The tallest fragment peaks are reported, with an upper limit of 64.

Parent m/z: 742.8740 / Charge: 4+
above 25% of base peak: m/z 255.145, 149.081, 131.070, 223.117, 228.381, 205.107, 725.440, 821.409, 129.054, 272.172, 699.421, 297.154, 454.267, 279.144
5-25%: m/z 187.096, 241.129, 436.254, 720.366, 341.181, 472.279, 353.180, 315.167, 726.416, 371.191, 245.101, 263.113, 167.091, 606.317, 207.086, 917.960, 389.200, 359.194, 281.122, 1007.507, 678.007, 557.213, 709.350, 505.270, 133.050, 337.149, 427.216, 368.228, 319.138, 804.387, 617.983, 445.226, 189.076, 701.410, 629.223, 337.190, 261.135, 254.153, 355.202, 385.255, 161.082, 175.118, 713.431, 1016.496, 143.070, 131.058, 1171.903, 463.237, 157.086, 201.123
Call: LSADKLSSNHYKYPASAQSVTNTSSVGR [90%]
Formula: C126H202N38O45
Calculated monoisotopic mass: 2967.4686 Da
Precursor mass error: -0.6 ppm
Matched intensity: 10%
Backbone bonds with an ion: 7 of 27
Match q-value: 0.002
Residues whose order the peaks leave open: L1-S2, A3-Q18, S19-V20, S24-G27
Peak identities:
ion	m/z
y8	821.409
y7	720.366
y6	606.317
y10	1007.507
y5	505.270
y8-NH3	804.387
b3-H2O	254.153
y1	175.118
b19-NH3++	1016.496
b2	201.123

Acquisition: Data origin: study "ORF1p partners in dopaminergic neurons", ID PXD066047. The study covers Homo sapiens and Mus musculus. Sample conditions: material: differentiated dopaminergic neurons. Digestion: trypsin. The measurements used Orbitrap Exploris 480 as the mass spectrometer and HCD for fragmentation.